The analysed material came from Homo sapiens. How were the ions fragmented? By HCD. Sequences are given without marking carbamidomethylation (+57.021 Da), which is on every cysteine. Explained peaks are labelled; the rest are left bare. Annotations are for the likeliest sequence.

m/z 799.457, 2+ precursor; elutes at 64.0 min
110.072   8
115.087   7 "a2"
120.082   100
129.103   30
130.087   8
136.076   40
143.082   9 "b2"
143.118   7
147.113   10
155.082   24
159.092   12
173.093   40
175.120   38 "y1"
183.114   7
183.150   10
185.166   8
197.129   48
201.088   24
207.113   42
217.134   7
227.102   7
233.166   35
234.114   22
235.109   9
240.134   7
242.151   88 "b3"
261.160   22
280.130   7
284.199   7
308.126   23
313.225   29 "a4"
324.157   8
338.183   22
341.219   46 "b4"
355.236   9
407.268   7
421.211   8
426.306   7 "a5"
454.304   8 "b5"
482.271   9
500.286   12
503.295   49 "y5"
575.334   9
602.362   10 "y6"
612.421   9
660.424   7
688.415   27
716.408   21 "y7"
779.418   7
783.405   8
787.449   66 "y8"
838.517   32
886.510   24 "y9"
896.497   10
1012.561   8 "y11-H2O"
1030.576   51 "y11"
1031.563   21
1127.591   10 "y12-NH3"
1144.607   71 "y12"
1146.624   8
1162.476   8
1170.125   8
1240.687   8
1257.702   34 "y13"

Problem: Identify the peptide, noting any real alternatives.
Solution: AAVVINGSVANVGGTLR
ID confidence: 99%
Other candidates: none

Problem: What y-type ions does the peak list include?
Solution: y1, y5, y6, y7, y8, y9, y11, y12 and y13.

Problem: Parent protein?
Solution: Acyl-coenzyme A thioesterase 1 (ACOT1, Q86TX2), residues 250 to 266.

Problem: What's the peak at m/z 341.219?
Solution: Assignment for m/z 341.219: b4, i.e. the first 4 residues (AAVV), charge 1+.

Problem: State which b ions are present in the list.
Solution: b2, b3, b4 and b5.